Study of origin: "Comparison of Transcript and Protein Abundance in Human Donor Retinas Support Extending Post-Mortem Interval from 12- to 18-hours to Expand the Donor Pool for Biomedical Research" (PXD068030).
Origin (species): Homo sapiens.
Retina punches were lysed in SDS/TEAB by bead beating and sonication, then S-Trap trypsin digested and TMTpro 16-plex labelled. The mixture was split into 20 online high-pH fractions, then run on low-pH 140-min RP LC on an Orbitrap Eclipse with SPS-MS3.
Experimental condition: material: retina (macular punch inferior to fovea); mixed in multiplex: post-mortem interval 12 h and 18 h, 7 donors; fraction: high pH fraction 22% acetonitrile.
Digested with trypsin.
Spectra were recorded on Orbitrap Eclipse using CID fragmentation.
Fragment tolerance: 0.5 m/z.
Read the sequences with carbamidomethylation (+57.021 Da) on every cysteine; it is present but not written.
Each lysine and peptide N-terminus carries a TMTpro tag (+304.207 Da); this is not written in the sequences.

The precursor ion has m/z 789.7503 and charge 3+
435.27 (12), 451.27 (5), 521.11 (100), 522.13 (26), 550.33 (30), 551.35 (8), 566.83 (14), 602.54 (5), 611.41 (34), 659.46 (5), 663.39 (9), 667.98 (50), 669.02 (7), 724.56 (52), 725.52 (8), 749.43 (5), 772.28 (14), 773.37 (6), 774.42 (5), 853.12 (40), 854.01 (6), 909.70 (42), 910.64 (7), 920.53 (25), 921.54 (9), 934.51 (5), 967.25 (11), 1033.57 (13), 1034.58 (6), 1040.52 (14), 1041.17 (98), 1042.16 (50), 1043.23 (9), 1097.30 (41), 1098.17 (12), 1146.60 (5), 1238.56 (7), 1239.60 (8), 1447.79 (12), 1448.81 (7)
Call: SDLEANSEALIQEIDFLR (90%)
Modified residues: only the fixed ones | Elemental formula: C97[13C]7H168N24[15N]2O36 | Error: +0.0 ppm | Share of listed intensity explained: 52% | Bond coverage: 10 of 17 | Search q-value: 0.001 | Measured neutral mass: 2366.229 Da | Order not shown by the fragments: S1-E4, A5-N6, S7-A9, Q12-E13
Matched peaks:
b11^2: 724.56
b10^2: 667.98
b14^2: 909.70
b17^2: 1097.30
b13^2: 853.12
b9^2: 611.41
y4: 550.33
y7: 920.53
b16^2: 1040.52
y8: 1033.57
b11: 1447.79
y3: 435.27
b15^2: 967.25
y7 M+1: 921.54
y5: 663.39
y4 M+1: 551.35
b11 M+1: 1448.81
y8 M+1: 1034.58
b4: 749.43
b6: 934.51
y9: 1146.60